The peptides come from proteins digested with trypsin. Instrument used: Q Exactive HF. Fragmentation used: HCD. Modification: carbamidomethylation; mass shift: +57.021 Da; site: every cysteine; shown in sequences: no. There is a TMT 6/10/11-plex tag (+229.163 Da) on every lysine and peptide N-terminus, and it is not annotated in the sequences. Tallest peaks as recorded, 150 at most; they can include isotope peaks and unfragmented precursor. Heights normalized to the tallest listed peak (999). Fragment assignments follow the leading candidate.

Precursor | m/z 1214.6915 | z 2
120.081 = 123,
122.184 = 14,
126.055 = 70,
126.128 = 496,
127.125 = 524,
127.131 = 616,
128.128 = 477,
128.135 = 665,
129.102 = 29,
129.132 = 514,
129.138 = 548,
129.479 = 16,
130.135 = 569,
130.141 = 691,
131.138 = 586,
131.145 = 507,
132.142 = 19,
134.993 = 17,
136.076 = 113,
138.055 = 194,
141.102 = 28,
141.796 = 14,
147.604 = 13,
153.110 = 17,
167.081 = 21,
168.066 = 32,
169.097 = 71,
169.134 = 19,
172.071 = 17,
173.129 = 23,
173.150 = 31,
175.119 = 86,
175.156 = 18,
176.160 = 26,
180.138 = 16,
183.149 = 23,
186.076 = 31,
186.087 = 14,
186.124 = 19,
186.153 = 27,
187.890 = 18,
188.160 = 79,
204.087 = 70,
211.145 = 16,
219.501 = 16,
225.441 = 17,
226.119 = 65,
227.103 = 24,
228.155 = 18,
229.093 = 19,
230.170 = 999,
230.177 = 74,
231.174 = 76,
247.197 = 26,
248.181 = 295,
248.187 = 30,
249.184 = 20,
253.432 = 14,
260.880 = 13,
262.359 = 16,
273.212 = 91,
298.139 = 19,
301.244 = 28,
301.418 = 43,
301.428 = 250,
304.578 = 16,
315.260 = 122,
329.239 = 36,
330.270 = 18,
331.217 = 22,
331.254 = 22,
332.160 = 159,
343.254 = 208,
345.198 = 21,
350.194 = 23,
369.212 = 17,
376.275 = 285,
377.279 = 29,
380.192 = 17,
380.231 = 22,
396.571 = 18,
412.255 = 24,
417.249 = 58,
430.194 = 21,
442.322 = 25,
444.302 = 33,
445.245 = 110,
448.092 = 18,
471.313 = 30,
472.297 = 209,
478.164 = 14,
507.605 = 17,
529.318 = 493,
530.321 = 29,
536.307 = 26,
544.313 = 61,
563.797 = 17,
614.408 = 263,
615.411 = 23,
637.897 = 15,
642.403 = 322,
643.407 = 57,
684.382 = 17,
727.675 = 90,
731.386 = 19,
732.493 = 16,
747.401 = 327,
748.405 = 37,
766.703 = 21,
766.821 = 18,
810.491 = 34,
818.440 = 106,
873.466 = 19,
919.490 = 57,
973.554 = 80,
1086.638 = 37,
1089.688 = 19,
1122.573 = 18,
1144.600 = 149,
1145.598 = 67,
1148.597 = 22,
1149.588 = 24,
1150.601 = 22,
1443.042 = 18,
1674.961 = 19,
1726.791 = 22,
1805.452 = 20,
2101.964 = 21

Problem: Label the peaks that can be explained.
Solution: 376.275 (y1); 536.307 (y2); 747.401 (y4); 818.440 (y5); 919.490 (y6); 1144.600 (y8); 343.254 (b1); 472.297 (b2); 529.318 (b3); 642.403 (b4); 810.491 (b6); 973.554 (b7); 1086.638 (b8); 315.260 (a1); 444.302 (a2); 614.408 (a4); 332.160 (int. PAY); 445.245 (int. IPAY); 544.313 (int. PAYIV); 136.076 (imm. Y); 230.170 (whole tag); 126.128 (reporter ion); 127.125 (reporter ion); 127.131 (reporter ion); 128.128 (reporter ion); 128.135 (reporter ion); 129.132 (reporter ion); 129.138 (reporter ion); 130.135 (reporter ion); 130.141 (reporter ion); 131.138 (reporter ion); 131.145 (reporter ion); 132.142 (reporter ion iso1); 231.174 (whole tag iso1); 377.279 (y1 iso1); 530.321 (b3 iso1); 615.411 (a4 iso1); 643.407 (b4 iso1); 748.405 (y4 iso1); 1145.598 (y8 iso1)

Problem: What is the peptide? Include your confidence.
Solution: LEGIPAYIVVPQTAPNCK
Confidence in the match: 99%

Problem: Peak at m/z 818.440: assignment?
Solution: Assignment for m/z 818.440: y5, i.e. the last 5 residues (APNCK), charge 1+.

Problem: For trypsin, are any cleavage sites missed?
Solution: No missed cleavages.